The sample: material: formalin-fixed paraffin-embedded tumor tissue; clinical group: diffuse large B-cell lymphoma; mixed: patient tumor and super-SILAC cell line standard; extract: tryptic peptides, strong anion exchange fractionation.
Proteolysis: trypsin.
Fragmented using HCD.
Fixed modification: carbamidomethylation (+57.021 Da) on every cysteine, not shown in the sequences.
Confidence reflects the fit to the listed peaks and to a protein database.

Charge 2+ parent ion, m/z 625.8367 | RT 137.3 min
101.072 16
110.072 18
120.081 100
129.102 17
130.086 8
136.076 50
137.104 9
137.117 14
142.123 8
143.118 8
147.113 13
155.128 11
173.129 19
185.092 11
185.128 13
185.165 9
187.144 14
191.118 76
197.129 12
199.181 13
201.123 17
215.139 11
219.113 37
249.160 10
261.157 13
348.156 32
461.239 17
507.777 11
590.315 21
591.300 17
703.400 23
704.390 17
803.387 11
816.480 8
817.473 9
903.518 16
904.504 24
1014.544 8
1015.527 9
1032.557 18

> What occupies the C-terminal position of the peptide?
Lysine, symbol K.

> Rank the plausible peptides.
AFQ[Deamidated]SLLTEVNK
ID confidence: 98%

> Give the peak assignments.
120.081 is F immonium; 129.102 is y1-H2O; 130.086 is y1-NH3; 147.113 is y1; 173.129 is internal SL-CO; 187.144 is internal LT-CO; 191.118 is a2; 197.129 is internal LT-H2O; 201.123 is internal SL; 215.139 is internal LT; 219.113 is b2; 261.157 is y2; 348.156 is b3; 507.777 is y9-H2O++; 590.315 is y5; 703.400 is y6; 816.480 is y7; 903.518 is y8; 1014.544 is y9-H2O; 1015.527 is y9-NH3; 1032.557 is y9